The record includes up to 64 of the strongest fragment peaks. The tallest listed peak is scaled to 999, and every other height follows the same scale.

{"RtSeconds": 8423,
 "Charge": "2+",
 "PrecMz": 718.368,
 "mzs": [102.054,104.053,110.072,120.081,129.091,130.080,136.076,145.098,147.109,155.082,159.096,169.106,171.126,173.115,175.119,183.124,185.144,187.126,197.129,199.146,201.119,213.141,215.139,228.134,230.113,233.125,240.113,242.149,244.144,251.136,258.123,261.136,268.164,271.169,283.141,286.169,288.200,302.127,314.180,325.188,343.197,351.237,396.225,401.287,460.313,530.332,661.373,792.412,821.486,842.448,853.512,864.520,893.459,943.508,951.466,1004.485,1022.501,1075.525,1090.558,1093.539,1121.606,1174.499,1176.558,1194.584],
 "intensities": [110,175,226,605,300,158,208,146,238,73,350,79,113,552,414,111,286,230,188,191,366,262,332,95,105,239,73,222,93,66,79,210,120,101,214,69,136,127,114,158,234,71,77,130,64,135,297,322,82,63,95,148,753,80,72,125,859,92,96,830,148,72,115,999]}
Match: GAITAETMMEILR
Assignment confidence: 99%
Lower-ranked matches: n/a
Mods: none
Monoisotopic mass: 1434.7211 Da
Explained intensity: 47%
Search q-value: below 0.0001
Source protein: Secernin 3 (SCRN3, A0A8V0ZRJ5)
Location: 255-267
Observed mass: 1434.721 Da
Interpreted peaks:
ion	m/z
immonium E	102.054
immonium M	104.053
y1	175.119
IT-H2O internal	197.129
IT internal	215.139
b3	242.149
y2	288.200
b4-H2O	325.188
b4	343.197
b5-H2O	396.225
y3	401.287
y4	530.332
y5	661.373
y6	792.412
y7	893.459
y8-H2O	1004.485
y8	1022.501
y9-H2O	1075.525
y9	1093.539
y10	1194.584

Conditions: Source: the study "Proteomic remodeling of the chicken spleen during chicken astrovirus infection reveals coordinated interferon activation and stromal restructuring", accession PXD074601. Sample species: Gallus gallus. Conditions of this sample: strain: specific-pathogen-free White Leghorn; material: spleen; time: 4 days post-infection. The digesting enzyme was trypsin. The instrument in this experiment was Q Exactive.